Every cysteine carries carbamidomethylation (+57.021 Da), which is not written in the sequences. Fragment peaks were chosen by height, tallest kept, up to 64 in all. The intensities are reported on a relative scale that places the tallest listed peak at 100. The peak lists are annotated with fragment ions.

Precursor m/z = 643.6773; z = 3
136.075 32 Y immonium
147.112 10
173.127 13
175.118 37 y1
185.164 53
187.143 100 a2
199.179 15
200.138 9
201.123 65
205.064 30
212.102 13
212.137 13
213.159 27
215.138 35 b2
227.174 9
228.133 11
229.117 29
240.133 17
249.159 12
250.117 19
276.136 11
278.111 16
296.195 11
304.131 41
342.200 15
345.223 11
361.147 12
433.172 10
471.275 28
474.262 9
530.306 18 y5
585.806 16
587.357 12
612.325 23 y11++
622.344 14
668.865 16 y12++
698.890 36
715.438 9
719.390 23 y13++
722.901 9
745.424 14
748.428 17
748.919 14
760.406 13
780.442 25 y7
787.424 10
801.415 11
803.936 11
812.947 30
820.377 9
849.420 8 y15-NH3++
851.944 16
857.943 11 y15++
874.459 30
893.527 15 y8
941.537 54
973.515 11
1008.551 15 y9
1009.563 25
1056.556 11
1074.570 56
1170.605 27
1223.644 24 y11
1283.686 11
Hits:
* TLNYTLSQDLHLNGAIR | very high, 99%
Modified residues: none
Calculated monoisotopic mass: 1928.0116 Da
Error: -0.8 ppm
Intensity explained: 28%
Bonds covered: 9 of 16
Protein match: Cytochrome b-c1 complex subunit Rieske, mitochondrial (100114128, A0A7M6UG90)
Observed mass: 1928.010 Da
Probably co-isolated: M[Oxidation]GVEVLINDPEKLEGIR (3+), giving b2 (205.064), b3 (304.131), y3 (345.223), b4 (433.172), y4 (474.262), y6 (715.438), y8 (941.537), y9 (1056.556), y10 (1170.605), y11 (1283.686)

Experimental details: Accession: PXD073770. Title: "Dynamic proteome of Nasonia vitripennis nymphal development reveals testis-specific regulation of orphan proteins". The sample material stems from Nasonia vitripennis. The proteins underwent trypsin digestion. Recorded on Q Exactive HF.